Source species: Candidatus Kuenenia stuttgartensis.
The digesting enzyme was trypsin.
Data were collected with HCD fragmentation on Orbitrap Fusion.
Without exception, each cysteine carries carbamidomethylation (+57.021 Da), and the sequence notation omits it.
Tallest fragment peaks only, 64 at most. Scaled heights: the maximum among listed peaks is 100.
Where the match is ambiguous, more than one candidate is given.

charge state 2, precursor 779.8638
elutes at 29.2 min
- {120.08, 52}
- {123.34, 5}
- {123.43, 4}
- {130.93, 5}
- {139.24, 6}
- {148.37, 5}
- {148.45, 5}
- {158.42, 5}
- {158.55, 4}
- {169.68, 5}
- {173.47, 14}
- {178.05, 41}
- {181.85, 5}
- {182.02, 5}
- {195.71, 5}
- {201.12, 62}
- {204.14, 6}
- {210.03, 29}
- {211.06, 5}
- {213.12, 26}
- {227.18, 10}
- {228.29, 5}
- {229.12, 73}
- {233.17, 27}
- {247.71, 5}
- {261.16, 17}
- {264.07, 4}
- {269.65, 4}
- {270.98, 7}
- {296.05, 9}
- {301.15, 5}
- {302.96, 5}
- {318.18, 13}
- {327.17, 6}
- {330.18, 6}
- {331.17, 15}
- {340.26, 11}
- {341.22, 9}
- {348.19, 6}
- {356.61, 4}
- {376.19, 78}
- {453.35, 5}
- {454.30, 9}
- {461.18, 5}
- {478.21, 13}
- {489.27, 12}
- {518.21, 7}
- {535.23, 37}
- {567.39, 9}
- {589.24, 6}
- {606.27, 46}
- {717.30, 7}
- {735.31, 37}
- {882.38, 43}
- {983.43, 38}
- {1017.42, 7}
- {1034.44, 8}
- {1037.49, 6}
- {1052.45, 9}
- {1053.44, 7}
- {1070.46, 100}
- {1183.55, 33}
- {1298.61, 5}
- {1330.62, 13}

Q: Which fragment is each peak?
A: y2 +GK (204.14), y3 +N (318.18), y4 +C (478.21), y5 +G (535.23), y6 +A (606.27), y7 +E (735.31), y8 +F (882.38), y9 +T (983.43), y10 +S (1070.46), y11 +L (1183.55), y12 +F (1330.62), b2 +DI (229.12), b3 +F (376.19), b4 +L (489.27), y3-NH3 (301.15), y4-NH3 (461.18), y5-NH3 (518.21), y6-NH3 (589.24), y7-H2O (717.30), y10-H2O (1052.45), y10-NH3 (1053.44), a2 (201.12), a3 (348.19), internal IF-CO (233.17), internal IF (261.16), immonium F (120.08)

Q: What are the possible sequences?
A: DIFLSTFEAGCNGK, 99%

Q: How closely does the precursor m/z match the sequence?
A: Error in ppm: -0.2 (calculated m/z 779.8639).

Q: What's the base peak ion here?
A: The signal at m/z 1070.46 is annotated y10: the last 10 residues (STFEAGCNGK), charge 1+.

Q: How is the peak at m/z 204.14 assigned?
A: The annotation at m/z 204.14 is y2, which stands for the last 2 residues (GK), charge 1+.